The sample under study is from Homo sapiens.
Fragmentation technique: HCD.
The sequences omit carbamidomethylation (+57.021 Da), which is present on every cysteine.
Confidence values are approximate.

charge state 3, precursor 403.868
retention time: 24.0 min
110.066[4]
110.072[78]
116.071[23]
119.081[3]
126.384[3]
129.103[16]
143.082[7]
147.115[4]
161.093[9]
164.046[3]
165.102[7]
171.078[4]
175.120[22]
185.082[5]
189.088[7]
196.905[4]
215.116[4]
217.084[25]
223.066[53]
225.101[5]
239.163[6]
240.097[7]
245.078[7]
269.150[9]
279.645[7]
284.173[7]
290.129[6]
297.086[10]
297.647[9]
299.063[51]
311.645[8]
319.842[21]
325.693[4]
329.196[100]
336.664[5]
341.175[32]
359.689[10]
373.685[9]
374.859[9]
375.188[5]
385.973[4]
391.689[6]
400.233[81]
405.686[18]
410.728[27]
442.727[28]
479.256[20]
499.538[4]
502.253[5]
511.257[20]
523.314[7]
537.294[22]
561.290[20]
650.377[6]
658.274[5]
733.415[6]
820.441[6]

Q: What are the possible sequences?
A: STHSM[Oxidation]LHAPGR [confident, 99%]

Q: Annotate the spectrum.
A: 110.072 imm(H) | 161.093 a2+ | 165.102 y3++ | 171.078 b2-H2O+ | 175.120 y1+ | 189.088 b2+ | 215.116 y2-NH3+ | 225.101 internal HS | 269.150 y5++ | 325.693 y6++ | 329.196 y3+ | 341.175 y9+++ | 374.859 y10+++ | 400.233 y4+ | 405.686 b7++ | 410.728 y8-CH4SO++ | 442.727 y8++ | 479.256 y9-CH4SO++ | 502.253 y9-H2O++ | 511.257 y9++ | 537.294 y5+ | 650.377 y6+ | 733.415 y7-CH4SO+